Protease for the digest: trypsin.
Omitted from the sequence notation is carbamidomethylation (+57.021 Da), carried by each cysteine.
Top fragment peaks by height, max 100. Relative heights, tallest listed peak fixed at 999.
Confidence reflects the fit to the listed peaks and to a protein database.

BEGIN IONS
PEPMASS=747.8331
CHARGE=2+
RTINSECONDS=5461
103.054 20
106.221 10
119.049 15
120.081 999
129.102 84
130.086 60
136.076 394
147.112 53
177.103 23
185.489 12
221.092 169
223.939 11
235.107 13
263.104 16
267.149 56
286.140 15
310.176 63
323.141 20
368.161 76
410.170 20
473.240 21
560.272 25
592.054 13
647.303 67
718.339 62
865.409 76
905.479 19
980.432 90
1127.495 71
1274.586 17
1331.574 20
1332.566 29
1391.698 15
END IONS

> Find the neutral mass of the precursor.
That works out to 1493.652 Da: (m/z − 1.00728) × 2.

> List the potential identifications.
YGFFDFASSYYK (0.99)

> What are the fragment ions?
  147.112 y(1)
  310.176 y(2)
  473.240 y(3)
  560.272 y(4)
  647.303 y(5)
  718.339 y(6)
  865.409 y(7)
  980.432 y(8)
  1127.495 y(9)
  1274.586 y(10)
  221.092 b(2)
  368.161 b(3)
  129.102 y(1)-18
  130.086 y(1)-17
  235.107 internal FD-28
  263.104 internal FD
  410.170 internal FFD
  120.081 imm. F
  136.076 imm. Y

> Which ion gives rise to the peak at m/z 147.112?
Ion: y(1). m/z: 147.112. Corresponds to the last residue (K), charge 1+.

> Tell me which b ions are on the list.
b2 and b3.

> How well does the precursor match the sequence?
The m/z calculates to 747.8324, so the error is +0.9 ppm.

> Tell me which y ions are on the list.
y1, y2, y3, y4, y5, y6, y7, y8, y9 and y10.